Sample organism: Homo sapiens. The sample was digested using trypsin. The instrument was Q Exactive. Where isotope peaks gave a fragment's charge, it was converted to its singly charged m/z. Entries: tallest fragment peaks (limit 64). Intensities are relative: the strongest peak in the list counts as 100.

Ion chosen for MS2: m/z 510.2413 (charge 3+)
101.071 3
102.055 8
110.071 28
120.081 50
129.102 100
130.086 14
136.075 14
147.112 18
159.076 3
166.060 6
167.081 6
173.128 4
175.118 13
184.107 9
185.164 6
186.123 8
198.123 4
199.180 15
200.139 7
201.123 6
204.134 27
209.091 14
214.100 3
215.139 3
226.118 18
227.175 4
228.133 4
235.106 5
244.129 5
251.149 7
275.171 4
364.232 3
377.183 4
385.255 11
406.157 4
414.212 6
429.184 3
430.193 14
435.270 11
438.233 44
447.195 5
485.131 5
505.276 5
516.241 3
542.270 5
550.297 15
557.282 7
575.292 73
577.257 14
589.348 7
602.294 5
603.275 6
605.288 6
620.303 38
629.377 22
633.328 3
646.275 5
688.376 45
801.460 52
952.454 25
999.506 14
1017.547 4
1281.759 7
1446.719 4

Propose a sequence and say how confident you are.
DKADFC[Trioxidation]IIHYAGK
Conf.: 90%
Runners-up: none in contention

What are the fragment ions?
y1 at 147.112 | y2 at 204.134 | y3 at 275.171 | y4 at 438.233 | y5 at 575.292 | y6 at 688.376 | y7 at 801.460 | y8 at 952.454 | b2 at 244.129 | b4 at 430.193 | b5 at 577.257 | y1-H2O at 129.102 | y1-NH3 at 130.086 | y2-H2O at 186.123 | b2-H2O at 226.118 | II-CO internal at 199.180 | KA internal at 200.139 | II internal at 227.175 | YA internal at 235.106 | IH internal at 251.149 | IIH internal at 364.232 | IHY internal at 414.212 | HYAG internal at 429.184 | ADFC[Trioxidation] internal at 485.131 | immonium H at 110.071 | immonium F at 120.081 | immonium Y at 136.075